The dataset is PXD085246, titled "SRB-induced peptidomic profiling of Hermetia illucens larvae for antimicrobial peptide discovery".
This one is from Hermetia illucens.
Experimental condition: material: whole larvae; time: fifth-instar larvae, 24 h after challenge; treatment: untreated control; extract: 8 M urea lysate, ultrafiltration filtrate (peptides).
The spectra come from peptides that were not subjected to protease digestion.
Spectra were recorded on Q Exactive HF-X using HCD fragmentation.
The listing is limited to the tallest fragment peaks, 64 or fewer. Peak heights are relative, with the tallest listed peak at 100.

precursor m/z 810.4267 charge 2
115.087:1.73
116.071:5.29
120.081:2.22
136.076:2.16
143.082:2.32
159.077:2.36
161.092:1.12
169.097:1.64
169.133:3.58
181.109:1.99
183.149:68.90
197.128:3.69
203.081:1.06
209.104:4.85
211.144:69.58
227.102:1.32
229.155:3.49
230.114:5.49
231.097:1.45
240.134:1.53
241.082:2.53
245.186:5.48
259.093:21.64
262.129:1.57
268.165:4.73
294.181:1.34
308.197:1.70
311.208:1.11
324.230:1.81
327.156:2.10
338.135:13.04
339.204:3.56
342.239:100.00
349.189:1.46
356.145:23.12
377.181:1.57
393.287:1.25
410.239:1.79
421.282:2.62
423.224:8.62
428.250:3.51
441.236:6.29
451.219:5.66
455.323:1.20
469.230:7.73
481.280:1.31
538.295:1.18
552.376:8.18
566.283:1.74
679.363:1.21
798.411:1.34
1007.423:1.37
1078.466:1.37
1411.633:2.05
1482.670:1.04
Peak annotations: 161.092 y2 | 428.250 y5 | 159.077 b2 | 230.114 b3 | 377.181 b4 | 143.082 y2-H2O | 349.189 a4 | 120.081 imm. F | 136.076 imm. Y
Potential peptides:
#1 SAAFPAAVAAYTAPVAAA (confidence 90%)
Chemical formula: C75H114N18O22; Calculated monoisotopic mass: 1618.8355 Da; Precursor mass error: +2.1 ppm; Explained intensity: 5%; Residues whose order the peaks leave open: S1-A2, P5-A13, P14-A16